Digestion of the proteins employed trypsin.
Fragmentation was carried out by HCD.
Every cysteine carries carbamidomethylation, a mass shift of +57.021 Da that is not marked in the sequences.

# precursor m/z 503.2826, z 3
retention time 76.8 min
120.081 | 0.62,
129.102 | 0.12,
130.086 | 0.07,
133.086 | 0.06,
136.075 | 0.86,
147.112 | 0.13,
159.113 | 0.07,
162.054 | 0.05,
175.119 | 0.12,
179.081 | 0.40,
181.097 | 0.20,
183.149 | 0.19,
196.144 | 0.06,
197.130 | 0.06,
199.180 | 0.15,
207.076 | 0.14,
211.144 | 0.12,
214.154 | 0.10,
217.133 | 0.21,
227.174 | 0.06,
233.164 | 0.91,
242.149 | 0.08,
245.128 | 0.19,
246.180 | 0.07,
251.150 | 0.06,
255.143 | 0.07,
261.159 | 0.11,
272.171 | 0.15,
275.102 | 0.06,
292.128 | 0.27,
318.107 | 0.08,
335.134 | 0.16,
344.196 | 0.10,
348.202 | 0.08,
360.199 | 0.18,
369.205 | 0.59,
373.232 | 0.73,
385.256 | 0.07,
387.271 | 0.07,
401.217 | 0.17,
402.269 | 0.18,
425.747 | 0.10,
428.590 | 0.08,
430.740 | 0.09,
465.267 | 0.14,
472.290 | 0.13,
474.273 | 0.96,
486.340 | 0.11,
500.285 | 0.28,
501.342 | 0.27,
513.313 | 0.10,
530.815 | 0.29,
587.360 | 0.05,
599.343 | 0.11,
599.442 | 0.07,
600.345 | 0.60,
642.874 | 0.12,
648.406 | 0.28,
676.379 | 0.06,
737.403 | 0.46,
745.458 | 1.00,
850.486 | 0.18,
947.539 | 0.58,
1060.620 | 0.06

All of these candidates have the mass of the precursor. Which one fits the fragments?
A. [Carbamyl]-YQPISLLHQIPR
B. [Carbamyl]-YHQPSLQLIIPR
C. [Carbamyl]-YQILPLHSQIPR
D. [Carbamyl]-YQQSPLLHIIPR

C.

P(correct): 99%
Peak labels: 136.075 (immonium Y), 175.119 (y1), 179.081 (a1), 183.149 (internal LP-CO), 199.180 (internal IL-CO), 207.076 (b1), 211.144 (internal LP), 214.154 (internal QI-CO), 227.174 (internal IL), 242.149 (internal QI), 251.150 (internal LH), 255.143 (y2-NH3), 272.171 (y2), 318.107 (b2-NH3), 335.134 (b2), 348.202 (internal PLH), 360.199 (y6-H2O++), 369.205 (y6++), 385.256 (y3), 425.747 (y7++), 465.267 (y8-H2O++), 474.273 (y8++), 513.313 (y4), 530.815 (y9++), 587.360 (y10++), 600.345 (y5), 642.874 (y11-NH3++), 676.379 (internal PLHSQI), 737.403 (y6), 850.486 (y7), 947.539 (y8), 1060.620 (y9)